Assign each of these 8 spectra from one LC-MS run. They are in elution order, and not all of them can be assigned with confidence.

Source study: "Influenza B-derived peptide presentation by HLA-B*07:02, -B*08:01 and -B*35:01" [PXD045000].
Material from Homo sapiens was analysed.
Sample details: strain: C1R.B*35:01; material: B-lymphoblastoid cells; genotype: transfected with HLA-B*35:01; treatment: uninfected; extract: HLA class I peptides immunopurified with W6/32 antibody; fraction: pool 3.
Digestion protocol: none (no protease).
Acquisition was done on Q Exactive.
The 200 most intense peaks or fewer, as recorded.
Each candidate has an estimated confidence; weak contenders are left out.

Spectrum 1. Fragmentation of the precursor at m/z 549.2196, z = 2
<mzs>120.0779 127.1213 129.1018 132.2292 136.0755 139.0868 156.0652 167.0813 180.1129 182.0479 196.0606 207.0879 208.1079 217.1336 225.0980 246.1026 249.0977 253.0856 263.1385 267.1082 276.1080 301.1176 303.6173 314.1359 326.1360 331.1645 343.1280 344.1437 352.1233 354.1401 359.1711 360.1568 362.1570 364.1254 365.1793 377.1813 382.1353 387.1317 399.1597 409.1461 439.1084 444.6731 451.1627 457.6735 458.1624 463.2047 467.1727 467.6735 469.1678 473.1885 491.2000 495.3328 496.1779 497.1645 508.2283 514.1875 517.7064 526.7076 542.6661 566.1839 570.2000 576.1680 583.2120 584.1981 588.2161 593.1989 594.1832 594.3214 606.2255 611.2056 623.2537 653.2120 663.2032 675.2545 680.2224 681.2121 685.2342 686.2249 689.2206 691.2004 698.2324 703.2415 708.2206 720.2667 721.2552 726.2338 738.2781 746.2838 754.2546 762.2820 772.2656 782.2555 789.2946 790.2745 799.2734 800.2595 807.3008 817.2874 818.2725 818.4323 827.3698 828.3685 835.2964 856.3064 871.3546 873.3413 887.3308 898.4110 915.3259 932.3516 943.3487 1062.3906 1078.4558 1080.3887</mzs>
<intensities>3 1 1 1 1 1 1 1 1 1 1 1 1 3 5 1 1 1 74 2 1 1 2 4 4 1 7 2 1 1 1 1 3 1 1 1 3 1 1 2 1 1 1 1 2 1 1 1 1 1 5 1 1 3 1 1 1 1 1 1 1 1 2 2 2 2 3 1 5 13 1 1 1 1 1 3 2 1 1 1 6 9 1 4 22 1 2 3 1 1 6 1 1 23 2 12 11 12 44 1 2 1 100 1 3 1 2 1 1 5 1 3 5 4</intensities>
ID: HSHEDDNPF (confidence 99%)
Labelled peaks: 263.1385 -> y2+, 377.1813 -> y3+, 873.3413 -> y7+, 225.0980 -> b2+, 362.1570 -> b3+, 491.2000 -> b4+, 246.1026 -> b4++, 606.2255 -> b5+, 303.6173 -> b5++, 721.2552 -> b6+, 835.2964 -> b7+, 932.3516 -> b8+, 359.1711 -> y3-H2O+, 360.1568 -> y3-NH3+, 856.3064 -> y7-NH3+, 943.3487 -> y8-NH3+, 207.0879 -> b2-H2O+, 344.1437 -> b3-H2O+, 473.1885 -> b4-H2O+, 588.2161 -> b5-H2O+, 703.2415 -> b6-H2O+, 352.1233 -> b6-H2O++, 817.2874 -> b7-H2O+, 818.2725 -> b7-NH3+, 409.1461 -> b7-H2O++, 915.3259 -> b8-NH3+, 457.6735 -> b8-H2O++, 458.1624 -> b8-NH3++, 463.2047 -> a4+, 807.3008 -> a7+, 249.0977 -> internal-HE-H2O, 267.1082 -> internal-HE, 354.1401 -> internal-SHE, 364.1254 -> internal-HED-H2O, 382.1353 -> internal-HED, 469.1678 -> internal-SHED, 497.1645 -> internal-HEDD

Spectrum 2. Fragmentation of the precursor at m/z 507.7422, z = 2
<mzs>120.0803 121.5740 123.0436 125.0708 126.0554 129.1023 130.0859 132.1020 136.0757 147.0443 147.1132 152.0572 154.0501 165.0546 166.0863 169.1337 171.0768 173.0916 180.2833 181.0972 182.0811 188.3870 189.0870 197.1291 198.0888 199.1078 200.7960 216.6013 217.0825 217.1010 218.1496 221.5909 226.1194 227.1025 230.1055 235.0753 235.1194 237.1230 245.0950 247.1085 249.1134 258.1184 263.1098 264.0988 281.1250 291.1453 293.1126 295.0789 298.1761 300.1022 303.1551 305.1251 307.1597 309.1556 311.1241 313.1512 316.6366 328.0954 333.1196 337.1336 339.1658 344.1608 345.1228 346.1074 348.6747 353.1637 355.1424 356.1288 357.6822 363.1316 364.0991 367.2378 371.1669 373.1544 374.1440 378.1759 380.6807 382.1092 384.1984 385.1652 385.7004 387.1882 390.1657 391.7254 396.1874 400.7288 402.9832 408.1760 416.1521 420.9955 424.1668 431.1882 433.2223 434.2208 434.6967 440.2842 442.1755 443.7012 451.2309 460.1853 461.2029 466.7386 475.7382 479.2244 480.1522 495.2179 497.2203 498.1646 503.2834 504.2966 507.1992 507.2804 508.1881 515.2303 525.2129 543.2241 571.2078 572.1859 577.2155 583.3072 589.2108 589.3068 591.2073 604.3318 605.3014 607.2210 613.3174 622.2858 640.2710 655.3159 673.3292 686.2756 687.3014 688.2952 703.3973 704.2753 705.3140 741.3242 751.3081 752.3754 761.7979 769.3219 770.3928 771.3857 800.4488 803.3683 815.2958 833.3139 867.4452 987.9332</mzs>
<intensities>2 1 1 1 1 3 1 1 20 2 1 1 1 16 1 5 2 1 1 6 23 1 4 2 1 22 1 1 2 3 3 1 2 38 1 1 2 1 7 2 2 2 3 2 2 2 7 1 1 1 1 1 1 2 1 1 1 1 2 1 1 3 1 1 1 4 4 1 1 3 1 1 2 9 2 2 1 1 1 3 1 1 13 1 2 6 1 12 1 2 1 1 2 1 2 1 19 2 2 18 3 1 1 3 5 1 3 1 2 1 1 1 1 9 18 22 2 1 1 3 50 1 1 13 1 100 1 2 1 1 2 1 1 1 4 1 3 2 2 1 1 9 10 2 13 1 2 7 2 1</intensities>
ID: M(+15.99)PPPTHTAF (confidence 55%); alternatively something unlisted (confidence 45%)
Labelled peaks: 166.0863 -> y1+, 237.1230 -> y2+, 673.3292 -> y6+, 770.3928 -> y7+, 385.7004 -> y7++, 867.4452 -> y8+, 245.0950 -> b2+, 655.3159 -> y6-H2O+, 752.3754 -> y7-H2O+, 181.0972 -> b2-CH4SO+, 380.6807 -> b7-H2O++, 217.1010 -> a2+, 475.7382 -> precursor-CH4SO++, 120.0803 -> imm(F)

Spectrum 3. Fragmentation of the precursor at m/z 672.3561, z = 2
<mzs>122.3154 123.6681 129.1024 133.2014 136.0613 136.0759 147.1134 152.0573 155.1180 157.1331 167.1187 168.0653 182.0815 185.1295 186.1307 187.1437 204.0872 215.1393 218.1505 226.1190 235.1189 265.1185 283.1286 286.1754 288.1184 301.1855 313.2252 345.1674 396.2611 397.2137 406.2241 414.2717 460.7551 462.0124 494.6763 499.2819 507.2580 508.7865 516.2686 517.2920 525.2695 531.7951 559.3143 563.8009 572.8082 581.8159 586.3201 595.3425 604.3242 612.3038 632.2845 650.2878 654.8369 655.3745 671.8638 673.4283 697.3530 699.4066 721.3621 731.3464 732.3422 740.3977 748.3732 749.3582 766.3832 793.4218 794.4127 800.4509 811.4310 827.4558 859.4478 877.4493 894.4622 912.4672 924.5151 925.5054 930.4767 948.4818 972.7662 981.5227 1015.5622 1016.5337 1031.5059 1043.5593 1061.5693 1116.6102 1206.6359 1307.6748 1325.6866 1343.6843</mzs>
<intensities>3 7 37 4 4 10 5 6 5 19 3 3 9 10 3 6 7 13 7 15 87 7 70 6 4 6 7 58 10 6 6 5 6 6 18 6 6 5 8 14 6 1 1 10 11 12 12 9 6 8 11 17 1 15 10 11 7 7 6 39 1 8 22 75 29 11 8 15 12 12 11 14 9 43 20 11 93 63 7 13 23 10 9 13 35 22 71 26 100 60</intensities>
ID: HPQGTEVKAITY (confidence 99%)
Labelled peaks: 182.0815 -> y1+, 283.1286 -> y2+, 595.3425 -> y5+, 924.5151 -> y8+, 981.5227 -> y9+, 1206.6359 -> y11+, 235.1189 -> b2+, 650.2878 -> b6+, 749.3582 -> b7+, 877.4493 -> b8+, 948.4818 -> b9+, 1061.5693 -> b10+, 581.8159 -> b11++, 265.1185 -> y2-H2O+, 345.1674 -> b3-H2O+, 632.2845 -> b6-H2O+, 731.3464 -> b7-H2O+, 859.4478 -> b8-H2O+, 930.4767 -> b9-H2O+, 1043.5593 -> b10-H2O+, 572.8082 -> b11-H2O++, 721.3621 -> a7+, 157.1331 -> internal-AI-CO, 185.1295 -> internal-AI, 187.1437 -> internal-IT-CO, 215.1393 -> internal-IT, 226.1190 -> internal-PQ, 286.1754 -> internal-AIT, 288.1184 -> internal-GTE, 313.2252 -> internal-KAI, 414.2717 -> internal-KAIT, 136.0759 -> imm(Y), 186.1307 -> internal-AI iso1

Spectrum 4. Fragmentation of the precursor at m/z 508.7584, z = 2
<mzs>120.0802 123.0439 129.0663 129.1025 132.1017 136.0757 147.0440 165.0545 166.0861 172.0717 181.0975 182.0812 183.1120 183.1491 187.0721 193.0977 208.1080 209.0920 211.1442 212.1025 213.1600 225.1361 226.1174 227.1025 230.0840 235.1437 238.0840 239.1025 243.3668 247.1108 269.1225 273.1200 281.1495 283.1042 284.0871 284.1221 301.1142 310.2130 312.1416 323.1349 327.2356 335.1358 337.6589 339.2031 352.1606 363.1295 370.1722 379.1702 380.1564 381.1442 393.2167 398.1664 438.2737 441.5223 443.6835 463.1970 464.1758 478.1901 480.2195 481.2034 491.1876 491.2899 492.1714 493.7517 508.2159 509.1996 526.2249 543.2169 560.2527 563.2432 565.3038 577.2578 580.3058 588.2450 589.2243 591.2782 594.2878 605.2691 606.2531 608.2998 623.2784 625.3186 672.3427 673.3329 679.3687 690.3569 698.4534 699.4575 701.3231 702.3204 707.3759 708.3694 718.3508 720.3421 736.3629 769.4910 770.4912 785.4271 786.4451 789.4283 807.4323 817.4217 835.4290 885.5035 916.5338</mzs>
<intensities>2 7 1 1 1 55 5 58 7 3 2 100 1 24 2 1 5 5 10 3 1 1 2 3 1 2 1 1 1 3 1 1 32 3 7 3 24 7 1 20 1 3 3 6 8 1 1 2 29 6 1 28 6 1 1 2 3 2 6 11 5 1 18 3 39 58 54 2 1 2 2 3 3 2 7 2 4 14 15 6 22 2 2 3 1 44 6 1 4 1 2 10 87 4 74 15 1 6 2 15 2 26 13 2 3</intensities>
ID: QPNGEPIVY (confidence 99%)
Labelled peaks: 182.0812 -> y1+, 281.1495 -> y2+, 491.2899 -> y4+, 226.1174 -> b2+, 526.2249 -> b5+, 623.2784 -> b6+, 736.3629 -> b7+, 835.4290 -> b8+, 208.1080 -> b2-H2O+, 209.0920 -> b2-NH3+, 323.1349 -> b3-NH3+, 379.1702 -> b4-H2O+, 380.1564 -> b4-NH3+, 605.2691 -> b6-H2O+, 606.2531 -> b6-NH3+, 718.3508 -> b7-H2O+, 817.4217 -> b8-H2O+, 708.3694 -> a7+, 807.4323 -> a8+, 172.0717 -> internal-NG, 183.1491 -> internal-PI-CO, 187.0721 -> internal-GE, 211.1442 -> internal-PI, 212.1025 -> internal-PN, 213.1600 -> internal-IV, 227.1025 -> internal-EP, 269.1225 -> internal-PNG, 283.1042 -> internal-NGE-H2O, 284.1221 -> internal-GEP, 301.1142 -> internal-NGE, 310.2130 -> internal-PIV, 398.1664 -> internal-PNGE, 608.2998 -> internal-PNGEPI, 136.0757 -> imm(Y)

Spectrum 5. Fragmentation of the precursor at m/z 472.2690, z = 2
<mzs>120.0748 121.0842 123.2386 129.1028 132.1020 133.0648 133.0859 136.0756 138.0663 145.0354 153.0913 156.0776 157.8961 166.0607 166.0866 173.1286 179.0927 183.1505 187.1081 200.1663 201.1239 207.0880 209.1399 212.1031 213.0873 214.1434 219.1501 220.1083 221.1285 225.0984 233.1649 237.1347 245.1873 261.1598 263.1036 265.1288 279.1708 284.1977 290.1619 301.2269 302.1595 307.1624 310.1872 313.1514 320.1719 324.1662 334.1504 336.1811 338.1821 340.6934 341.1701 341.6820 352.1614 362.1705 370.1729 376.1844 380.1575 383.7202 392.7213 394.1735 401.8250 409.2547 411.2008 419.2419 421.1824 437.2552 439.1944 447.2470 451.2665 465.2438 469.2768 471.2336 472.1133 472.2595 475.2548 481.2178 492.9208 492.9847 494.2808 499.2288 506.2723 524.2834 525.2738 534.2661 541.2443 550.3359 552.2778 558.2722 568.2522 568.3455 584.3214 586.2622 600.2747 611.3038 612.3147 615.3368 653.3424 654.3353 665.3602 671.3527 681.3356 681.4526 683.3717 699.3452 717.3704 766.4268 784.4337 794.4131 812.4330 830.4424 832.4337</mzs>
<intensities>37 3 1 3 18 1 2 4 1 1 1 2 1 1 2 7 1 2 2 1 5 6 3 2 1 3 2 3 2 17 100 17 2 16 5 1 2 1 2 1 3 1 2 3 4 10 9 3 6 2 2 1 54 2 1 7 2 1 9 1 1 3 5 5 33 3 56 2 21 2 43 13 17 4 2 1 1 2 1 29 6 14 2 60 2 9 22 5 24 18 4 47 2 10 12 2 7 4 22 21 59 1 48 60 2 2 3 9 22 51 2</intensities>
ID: LFDVHSIL (confidence 99%)
Labelled peaks: 132.1020 -> y1+, 245.1873 -> y2+, 469.2768 -> y4+, 568.3455 -> y5+, 683.3717 -> y6+, 830.4424 -> y7+, 261.1598 -> b2+, 376.1844 -> b3+, 475.2548 -> b4+, 612.3147 -> b5+, 699.3452 -> b6+, 812.4330 -> b7+, 451.2665 -> y4-H2O+, 550.3359 -> y5-H2O+, 665.3602 -> y6-H2O+, 681.3356 -> b6-H2O+, 341.1701 -> b6-H2O++, 794.4131 -> b7-H2O+, 233.1649 -> a2+, 584.3214 -> a5+, 671.3527 -> a6+, 784.4337 -> a7+, 173.1286 -> internal-SI-CO, 201.1239 -> internal-SI, 207.0880 -> internal-HS-H2O, 209.1399 -> internal-VH-CO, 225.0984 -> internal-HS, 237.1347 -> internal-VH, 263.1036 -> internal-FD, 320.1719 -> internal-HSI-H2O, 324.1662 -> internal-VHS, 338.1821 -> internal-HSI, 352.1614 -> internal-DVH, 362.1705 -> internal-FDV, 439.1944 -> internal-DVHS, 499.2288 -> internal-FDVH

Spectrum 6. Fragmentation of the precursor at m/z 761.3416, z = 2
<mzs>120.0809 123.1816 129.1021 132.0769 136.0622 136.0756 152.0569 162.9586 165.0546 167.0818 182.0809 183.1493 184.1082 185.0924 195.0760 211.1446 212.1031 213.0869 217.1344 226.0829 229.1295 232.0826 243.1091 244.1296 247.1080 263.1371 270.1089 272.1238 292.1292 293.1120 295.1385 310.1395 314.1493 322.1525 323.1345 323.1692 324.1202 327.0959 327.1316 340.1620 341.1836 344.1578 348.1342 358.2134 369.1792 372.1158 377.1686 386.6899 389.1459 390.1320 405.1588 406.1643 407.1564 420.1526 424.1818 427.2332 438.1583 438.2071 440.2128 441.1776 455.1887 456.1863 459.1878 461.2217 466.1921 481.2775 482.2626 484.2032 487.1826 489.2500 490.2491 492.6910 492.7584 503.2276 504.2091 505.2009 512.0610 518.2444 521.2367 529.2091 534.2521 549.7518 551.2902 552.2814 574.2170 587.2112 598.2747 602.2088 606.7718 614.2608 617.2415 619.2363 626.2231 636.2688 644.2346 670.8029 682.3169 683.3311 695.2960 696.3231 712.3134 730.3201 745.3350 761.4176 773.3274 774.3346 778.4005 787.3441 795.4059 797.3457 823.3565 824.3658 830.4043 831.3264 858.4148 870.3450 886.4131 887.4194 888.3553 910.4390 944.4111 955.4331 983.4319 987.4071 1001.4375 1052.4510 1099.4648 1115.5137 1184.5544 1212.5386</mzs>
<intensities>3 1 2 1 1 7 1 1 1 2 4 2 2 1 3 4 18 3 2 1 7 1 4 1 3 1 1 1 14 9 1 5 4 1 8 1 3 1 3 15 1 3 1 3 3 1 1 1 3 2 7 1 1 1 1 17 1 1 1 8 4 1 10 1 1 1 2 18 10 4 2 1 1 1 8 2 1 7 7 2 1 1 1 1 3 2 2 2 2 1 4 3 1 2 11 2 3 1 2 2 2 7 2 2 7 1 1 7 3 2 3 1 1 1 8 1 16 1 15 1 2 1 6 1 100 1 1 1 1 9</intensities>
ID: GIPFCPDGVDPNQY (confidence 99%)
Labelled peaks: 182.0809 -> y1+, 310.1395 -> y2+, 424.1818 -> y3+, 521.2367 -> y4+, 636.2688 -> y5+, 518.2444 -> b5+, 730.3201 -> b7+, 787.3441 -> b8+, 886.4131 -> b9+, 1001.4375 -> b10+, 1212.5386 -> b12+, 292.1292 -> y2-H2O+, 293.1120 -> y2-NH3+, 407.1564 -> y3-NH3+, 503.2276 -> y4-H2O+, 504.2091 -> y4-NH3+, 619.2363 -> y5-NH3+, 987.4071 -> y9-NH3+, 712.3134 -> b7-H2O+, 983.4319 -> b10-H2O+, 490.2491 -> a5+, 858.4148 -> a9+, 183.1493 -> internal-IP-CO, 184.1082 -> internal-PN-CO, 185.0924 -> internal-PD-CO, 211.1446 -> internal-IP, 212.1031 -> internal-PN, 213.0869 -> internal-PD, 243.1091 -> internal-NQ, 270.1089 -> internal-PDG, 272.1238 -> internal-DGV, 327.1316 -> internal-DPN, 340.1620 -> internal-PNQ, 358.2134 -> internal-IPF, 369.1792 -> internal-PDGV, 455.1887 -> internal-DPNQ, 461.2217 -> internal-IPFC, 484.2032 -> internal-PDGVD, 617.2415 -> internal-PFCPDG, 120.0809 -> imm(F), 136.0756 -> imm(Y), 887.4194 -> b9+ iso1

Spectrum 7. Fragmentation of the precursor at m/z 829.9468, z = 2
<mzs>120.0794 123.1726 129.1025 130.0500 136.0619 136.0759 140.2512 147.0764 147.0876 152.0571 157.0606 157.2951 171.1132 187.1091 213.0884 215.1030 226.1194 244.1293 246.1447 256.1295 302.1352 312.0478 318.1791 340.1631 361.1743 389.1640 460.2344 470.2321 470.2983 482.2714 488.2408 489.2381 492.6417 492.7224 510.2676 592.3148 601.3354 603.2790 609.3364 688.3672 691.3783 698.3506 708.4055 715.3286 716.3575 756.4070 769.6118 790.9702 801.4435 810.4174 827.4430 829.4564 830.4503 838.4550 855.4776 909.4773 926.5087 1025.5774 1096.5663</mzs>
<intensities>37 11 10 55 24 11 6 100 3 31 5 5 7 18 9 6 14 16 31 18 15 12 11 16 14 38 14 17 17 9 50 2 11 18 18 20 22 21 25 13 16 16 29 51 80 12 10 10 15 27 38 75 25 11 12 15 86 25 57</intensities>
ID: AVFPQNGLVVSSVDVQ (confidence 99%)
Labelled peaks: 147.0764 -> y1+, 246.1447 -> y2+, 361.1743 -> y3+, 460.2344 -> y4+, 171.1132 -> b2+, 318.1791 -> b3+, 827.4430 -> b8+, 926.5087 -> b9+, 1025.5774 -> b10+, 130.0500 -> y1-NH3+, 716.3575 -> y7-NH3+, 810.4174 -> b8-NH3+, 909.4773 -> b9-NH3+, 187.1091 -> internal-VS, 215.1030 -> internal-VD, 226.1194 -> internal-PQ, 302.1352 -> internal-SVD, 340.1631 -> internal-PQN, 389.1640 -> internal-SSVD, 510.2676 -> internal-PQNGL, 609.3364 -> internal-PQNGLV, 120.0794 -> imm(F)

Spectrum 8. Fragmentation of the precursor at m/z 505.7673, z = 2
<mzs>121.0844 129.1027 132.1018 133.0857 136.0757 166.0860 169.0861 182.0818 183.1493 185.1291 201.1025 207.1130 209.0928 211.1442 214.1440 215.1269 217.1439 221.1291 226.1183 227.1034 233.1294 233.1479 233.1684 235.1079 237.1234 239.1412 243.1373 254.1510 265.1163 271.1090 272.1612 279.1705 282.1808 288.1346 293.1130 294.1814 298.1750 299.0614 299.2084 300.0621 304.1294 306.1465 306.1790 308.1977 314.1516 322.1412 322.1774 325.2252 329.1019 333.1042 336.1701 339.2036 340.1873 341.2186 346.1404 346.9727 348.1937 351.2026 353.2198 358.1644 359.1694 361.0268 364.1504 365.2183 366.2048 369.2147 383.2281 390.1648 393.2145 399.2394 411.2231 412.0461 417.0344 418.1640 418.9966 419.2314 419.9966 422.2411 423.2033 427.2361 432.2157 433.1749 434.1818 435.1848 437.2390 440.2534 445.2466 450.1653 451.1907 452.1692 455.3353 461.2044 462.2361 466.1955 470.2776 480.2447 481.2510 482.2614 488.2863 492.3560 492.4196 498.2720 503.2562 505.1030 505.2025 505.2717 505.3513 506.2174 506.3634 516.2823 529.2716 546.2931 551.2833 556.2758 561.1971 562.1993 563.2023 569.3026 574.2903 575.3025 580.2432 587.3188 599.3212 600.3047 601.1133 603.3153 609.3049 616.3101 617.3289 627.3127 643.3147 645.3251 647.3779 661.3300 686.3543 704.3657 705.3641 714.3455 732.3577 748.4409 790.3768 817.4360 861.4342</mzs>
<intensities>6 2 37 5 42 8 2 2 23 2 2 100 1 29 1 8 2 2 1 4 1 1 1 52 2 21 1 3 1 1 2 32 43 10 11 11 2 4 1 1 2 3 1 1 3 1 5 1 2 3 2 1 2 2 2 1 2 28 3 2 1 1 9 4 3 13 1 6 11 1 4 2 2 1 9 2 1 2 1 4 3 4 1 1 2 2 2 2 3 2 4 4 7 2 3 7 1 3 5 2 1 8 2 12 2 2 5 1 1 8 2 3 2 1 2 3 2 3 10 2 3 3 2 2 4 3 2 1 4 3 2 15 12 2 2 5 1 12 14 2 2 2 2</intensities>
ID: AYEPLASFL (confidence 99%)
Labelled peaks: 132.1018 -> y1+, 279.1705 -> y2+, 366.2048 -> y3+, 437.2390 -> y4+, 647.3779 -> y6+, 235.1079 -> b2+, 364.1504 -> b3+, 461.2044 -> b4+, 574.2903 -> b5+, 645.3251 -> b6+, 732.3577 -> b7+, 348.1937 -> y3-H2O+, 419.2314 -> y4-H2O+, 346.1404 -> b3-H2O+, 556.2758 -> b5-H2O+, 627.3127 -> b6-H2O+, 714.3455 -> b7-H2O+, 207.1130 -> a2+, 546.2931 -> a5+, 617.3289 -> a6+, 704.3657 -> a7+, 183.1493 -> internal-PL-CO, 185.1291 -> internal-LA, 209.0928 -> internal-EP-H2O, 211.1442 -> internal-PL, 227.1034 -> internal-EP, 254.1510 -> internal-LAS-H2O, 265.1163 -> internal-YE-CO, 272.1612 -> internal-LAS, 282.1808 -> internal-PLA, 288.1346 -> internal-ASF-H2O, 293.1130 -> internal-YE, 306.1465 -> internal-ASF, 322.1774 -> internal-EPL-H2O, 340.1873 -> internal-EPL, 369.2147 -> internal-PLAS, 390.1648 -> internal-YEP, 411.2231 -> internal-EPLA, 516.2823 -> internal-PLASF, 136.0757 -> imm(Y), 705.3641 -> a7+ iso1